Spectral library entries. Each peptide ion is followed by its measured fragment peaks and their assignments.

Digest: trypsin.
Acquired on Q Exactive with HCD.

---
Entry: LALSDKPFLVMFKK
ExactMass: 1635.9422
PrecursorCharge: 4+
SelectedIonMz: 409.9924
masses: [120.081,129.103,130.087,130.159,147.113,155.118,157.134,173.130,184.074,185.129,201.074,201.124,203.123,209.092,211.641,217.134,226.119,231.118,231.149,244.129,245.129,247.109,251.123,261.159,269.177,275.207,276.172,279.115,294.183,295.140,305.067,313.153,326.695,330.692,331.163,358.212,407.212,422.276,425.224,427.232,457.282,486.303,500.275,505.299,506.289,547.292,553.318,569.354,575.286,588.324,635.320,652.388,660.369,661.858,670.373,688.367,735.393,765.466,785.854,787.445,801.455,803.462,835.198,863.484,864.472,872.485,900.516,912.535,964.482,1009.591]
heights: [12,100,8,2,13,4,82,6,6,36,2,6,3,3,2,10,16,3,3,9,15,2,5,2,3,16,21,3,3,3,2,7,5,3,4,18,4,21,4,3,8,4,4,3,3,5,40,8,5,9,5,22,6,5,19,18,5,9,4,4,10,4,4,5,4,9,4,5,4,48]
ann: ["immonium F","y1-H2O","y1-NH3",null,"y1",null,"a2","internal LS-CO",null,"b2",null,"internal LS","internal VM-CO",null,"y3^2","internal PF-CO",null,"internal VM",null,"internal DK","internal PF",null,"internal MF-CO","internal FL",null,"y2","internal FK","internal MF",null,null,null,"internal SDK-H2O","y5^2",null,"internal SDK","internal PFL","internal MFK","y3",null,null,"internal PFLV",null,"b5","y8^2",null,null,"y4","y9^2",null,"internal PFLVM",null,"y5",null,"y11-NH3^2","y11^2",null,"internal PFLVMF","y6",null,null,null,null,null,null,null,"b8",null,"y7",null,"y8"]
Probability correct: 0.99

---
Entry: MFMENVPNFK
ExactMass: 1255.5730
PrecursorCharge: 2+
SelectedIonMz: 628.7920
masses: [87.056,87.100,88.040,101.071,102.055,103.054,104.053,106.042,110.072,115.051,115.087,120.073,120.081,122.082,129.066,129.103,130.065,130.087,132.006,132.081,132.102,133.043,136.076,143.119,147.114,152.995,158.093,160.319,169.062,169.098,171.077,171.113,173.093,173.129,175.119,183.113,186.089,186.124,187.070,187.145,197.129,198.087,199.073,199.182,201.124,202.082,204.135,206.101,212.103,213.087,215.140,219.134,225.124,227.103,227.177,228.135,230.077,230.114,235.107,240.099,241.083,242.284,243.111,243.134,244.131,249.124,251.123,257.161,258.108,261.092,262.087,275.172,277.120,279.117,294.178,300.158,332.158,332.194,377.147,402.164,419.227,488.250,505.279,506.261,508.268,604.343,617.289,635.302,644.370,692.357,718.386,758.352,782.370,801.480,848.434,869.379,897.392,954.538,978.469,982.463]
heights: [16,6,5,32,35,4,28,4,16,10,4,8,100,4,11,35,5,10,4,5,5,13,28,6,19,4,4,5,10,5,7,8,7,10,11,7,8,9,6,12,19,7,6,6,15,7,19,10,16,5,29,5,9,6,5,5,7,5,7,5,10,5,10,12,8,9,34,5,6,6,5,9,10,14,4,6,5,16,7,7,7,6,37,34,5,5,12,13,6,7,7,5,7,5,5,8,9,9,6,9]
ann: ["immonium N",null,null,null,"immonium E",null,"immonium M",null,null,null,null,null,"immonium F",null,null,"y1-H2O",null,"y1-NH3",null,null,null,null,null,null,"y1",null,null,null,null,null,null,null,null,null,null,null,null,null,null,null,null,null,null,null,null,null,null,null,null,null,null,null,null,null,null,null,null,null,null,null,null,null,null,null,null,null,"a2",null,null,null,null,null,null,"b2","y2",null,null,null,null,null,null,"y4-NH3","y4",null,null,"y5",null,null,null,null,"y6",null,null,null,null,null,null,null,"y8",null]
Probability correct: 0.99

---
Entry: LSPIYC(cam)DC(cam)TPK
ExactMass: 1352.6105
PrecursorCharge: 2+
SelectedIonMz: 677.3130
masses: [97.029,99.044,101.071,103.039,109.029,110.072,113.060,115.087,120.082,127.040,127.088,129.055,129.103,129.177,130.087,131.071,133.044,134.457,136.076,141.102,145.050,147.113,149.081,155.071,157.098,165.055,167.093,171.066,173.129,183.066,183.150,185.094,186.124,187.072,192.267,195.077,197.130,199.183,200.138,201.076,201.124,211.145,212.101,214.119,223.119,226.155,240.100,241.130,244.093,244.167,245.102,250.858,257.103,258.912,272.172,275.113,275.140,280.165,285.158,298.177,319.199,331.137,344.182,345.214,349.149,374.207,439.125,505.246,521.992,577.179,577.256,650.911,752.382,780.301,943.370,947.480,1056.441,1093.019,1103.571,1153.500,1398.146]
heights: [16,7,5,15,19,10,6,6,6,15,5,11,21,4,7,14,5,5,9,5,7,9,10,8,6,4,8,15,18,52,100,7,22,5,5,8,8,5,6,28,8,45,5,7,8,7,5,5,9,19,10,4,27,5,14,14,11,7,10,10,6,5,16,8,5,5,5,18,4,5,27,6,10,25,90,12,11,6,7,12,6]
ann: [null,null,null,null,null,null,null,null,null,null,null,null,"y1-H2O",null,"y1-NH3",null,"immonium C(cam)",null,"immonium Y",null,null,"y1",null,null,null,null,null,null,"a2",null,null,null,null,null,null,null,null,null,null,null,"b2",null,null,null,null,"y2-H2O",null,null,null,"y2",null,null,null,null,null,null,null,"b3-H2O",null,"b3",null,null,null,"y3",null,"internal PIY",null,"y4",null,null,"y9^2",null,null,"y6","y7",null,"y8",null,null,"y9",null]
Probability correct: 0.99

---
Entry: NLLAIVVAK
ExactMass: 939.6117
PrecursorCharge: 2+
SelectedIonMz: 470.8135
masses: [70.065,72.081,83.708,84.045,84.081,86.097,87.056,88.040,101.071,102.055,105.280,120.081,125.234,127.549,129.103,130.087,136.076,141.102,143.118,147.113,155.118,157.134,165.888,166.603,169.133,183.114,185.129,185.166,199.181,200.140,200.158,201.124,203.103,218.150,228.135,241.671,265.315,267.145,282.180,284.197,298.213,298.245,317.219,323.207,341.219,355.217,383.267,397.282,416.289,529.368,600.408,684.120,713.496,948.248]
heights: [23,24,3,8,9,100,7,17,5,4,4,11,3,3,15,5,4,5,4,9,9,8,3,3,3,15,7,5,5,87,6,5,6,11,25,3,3,3,3,9,6,3,12,5,9,3,7,5,7,7,21,3,17,3]
ann: [null,"immonium V",null,null,"immonium K-NH3","immonium L/I","a1",null,null,null,null,null,null,null,"y1-H2O","y1-NH3",null,null,null,"y1",null,"internal LA-CO",null,null,null,null,"internal LA",null,null,"a2",null,"y2-NH3",null,"y2","b2",null,null,null,null,"internal AIV","internal LLA",null,"y3","b3-H2O","b3",null,"internal AIVV","internal LAIV","y4","y5","y6",null,"y7",null]
Probability correct: 0.99